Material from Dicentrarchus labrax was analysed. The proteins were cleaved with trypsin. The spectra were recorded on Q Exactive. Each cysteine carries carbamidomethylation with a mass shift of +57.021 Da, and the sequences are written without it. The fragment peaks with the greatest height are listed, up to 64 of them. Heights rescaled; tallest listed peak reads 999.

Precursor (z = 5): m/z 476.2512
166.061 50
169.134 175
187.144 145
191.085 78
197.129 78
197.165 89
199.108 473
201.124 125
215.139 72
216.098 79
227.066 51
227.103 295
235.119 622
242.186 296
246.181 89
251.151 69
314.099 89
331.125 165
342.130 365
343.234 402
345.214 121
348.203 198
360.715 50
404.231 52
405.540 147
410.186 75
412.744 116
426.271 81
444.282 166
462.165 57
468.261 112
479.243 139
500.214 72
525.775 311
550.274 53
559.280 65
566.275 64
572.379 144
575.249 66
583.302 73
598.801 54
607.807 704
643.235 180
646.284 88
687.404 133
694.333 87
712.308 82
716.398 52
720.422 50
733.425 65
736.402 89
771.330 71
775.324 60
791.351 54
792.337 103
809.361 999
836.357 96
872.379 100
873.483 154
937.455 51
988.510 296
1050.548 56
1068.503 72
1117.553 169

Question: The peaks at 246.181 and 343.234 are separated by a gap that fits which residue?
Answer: Spacing 97.053 -> proline (P), residue mass 97.053.

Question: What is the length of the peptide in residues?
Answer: 20 residues long.

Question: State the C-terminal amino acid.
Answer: K, lysine.

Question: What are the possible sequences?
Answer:
  LKPHLMSQDIPEDWDKTPVK 99%

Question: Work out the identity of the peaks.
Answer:
- 242.19: b2+
- 246.18: y2+
- 331.13: int(SQD)
- 342.13: int(PED)
- 343.23: y3+
- 348.20: int(PHL)
- 360.72: b6++
- 404.23: b7++
- 405.54: y10+++
- 426.27: y4-H2O+
- 444.28: y4+
- 462.17: int(MSQD)
- 468.26: b8++
- 479.24: int(PHLM)
- 525.78: b9++
- 550.27: y9-H2O++
- 559.28: y9++
- 566.28: int(PHLMS)
- 572.38: y5+
- 598.80: y10-H2O++
- 607.81: y10++
- 643.24: int(PEDWD)
- 687.40: y6+
- 694.33: int(PHLMSQ)
- 720.42: b6+
- 771.33: int(PEDWDK)
- 873.48: y7+
- 988.51: y8+
- 1050.55: b9+
- 1117.55: y9+

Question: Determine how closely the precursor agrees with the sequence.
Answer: Theoretical m/z 476.2502; mass error +2.0 ppm.